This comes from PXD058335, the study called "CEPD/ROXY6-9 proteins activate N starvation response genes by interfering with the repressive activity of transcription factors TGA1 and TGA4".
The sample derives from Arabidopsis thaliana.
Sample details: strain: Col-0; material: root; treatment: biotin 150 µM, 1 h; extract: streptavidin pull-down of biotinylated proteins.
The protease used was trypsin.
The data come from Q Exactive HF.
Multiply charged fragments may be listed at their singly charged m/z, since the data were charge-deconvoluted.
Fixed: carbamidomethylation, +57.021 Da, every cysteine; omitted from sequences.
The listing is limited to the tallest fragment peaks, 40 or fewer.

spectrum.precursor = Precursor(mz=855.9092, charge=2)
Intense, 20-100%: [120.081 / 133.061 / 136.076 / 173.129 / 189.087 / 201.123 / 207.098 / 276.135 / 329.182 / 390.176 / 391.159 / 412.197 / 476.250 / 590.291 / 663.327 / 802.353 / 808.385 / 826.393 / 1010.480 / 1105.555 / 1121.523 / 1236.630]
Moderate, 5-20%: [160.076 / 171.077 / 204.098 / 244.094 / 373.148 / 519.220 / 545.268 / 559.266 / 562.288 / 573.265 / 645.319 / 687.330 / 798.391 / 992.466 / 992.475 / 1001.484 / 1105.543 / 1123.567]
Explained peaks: y(2) +ST 207.098 | y(9) 1121.523 | b(2) +SI 201.123 | b(3) +Q 329.182 | b(4) +F 476.250 | b(5) +N 590.291 | b(8) +PWQ 1001.484 | y(2)-H2O 189.087 | b(5)-NH3 573.265 | a(2) 173.129 | int. QFN 390.176 | int. FQD 391.159 | int. PWQ 412.197 | int. QFQD 519.220 | int. PWQF 559.266 | int. PWQFQD 802.353 | immonium F 120.081
Proposed sequence: SIQFNPWQFQDLST, 0.90
Theoretical neutral mass: 1709.8049 Da
Share of listed intensity explained: 50%
Backbone bonds with an ion: 6 of 13
Taxon: Arabidopsis thaliana
Stretches of unproven order: S1-I2, P6-Q8, F9-L12, S13-T14